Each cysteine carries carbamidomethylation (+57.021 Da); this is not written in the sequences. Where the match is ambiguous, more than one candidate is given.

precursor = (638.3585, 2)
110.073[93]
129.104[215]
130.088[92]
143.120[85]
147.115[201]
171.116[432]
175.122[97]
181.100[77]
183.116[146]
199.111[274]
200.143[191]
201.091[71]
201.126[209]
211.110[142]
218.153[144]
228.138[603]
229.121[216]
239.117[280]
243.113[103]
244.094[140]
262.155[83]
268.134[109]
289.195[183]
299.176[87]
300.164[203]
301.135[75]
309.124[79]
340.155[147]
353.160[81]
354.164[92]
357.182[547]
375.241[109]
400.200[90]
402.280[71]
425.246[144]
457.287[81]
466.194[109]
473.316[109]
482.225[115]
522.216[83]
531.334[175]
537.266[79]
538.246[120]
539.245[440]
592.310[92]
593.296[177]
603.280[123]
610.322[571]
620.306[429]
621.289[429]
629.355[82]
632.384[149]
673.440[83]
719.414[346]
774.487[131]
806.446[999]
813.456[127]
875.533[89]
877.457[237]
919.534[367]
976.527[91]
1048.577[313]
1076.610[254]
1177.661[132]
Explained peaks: 175.122 (y1+), 200.143 (a2+), 211.110 (b2-NH3+), 228.138 (b2+), 262.155 (y2+), 340.155 (b3-NH3+), 357.182 (b3+), 375.241 (y3+), 457.287 (y4-NH3+), 531.334 (y5+), 629.355 (precursor-H2O++), 632.384 (y6+), 719.414 (y7+), 806.446 (y8+), 919.534 (y9+), 1048.577 (y10+)
Peptide matches:
* LNELSSTGVLSR	99%
Molecular formula: C53H94N16O20; Calculated monoisotopic mass: 1274.6830 Da; Precursor error: +15.2 ppm; Backbone bonds with an ion: 9 of 11; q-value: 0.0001; Source protein: AI-2E family transporter (yubA, A0A1D2L8B7); Taxon: Brochothrix thermosphacta; Neutral mass: 1274.702 Da; Stretches of unproven order: L1-N2, G8-V9

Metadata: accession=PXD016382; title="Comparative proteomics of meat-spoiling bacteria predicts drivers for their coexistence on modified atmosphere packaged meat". The sample: material: bacterial cells; medium: meat simulation medium; time: exponential growth phase. Digestion protease: trypsin. Fragmentation by HCD; spectra measured on Q Exactive HF-X.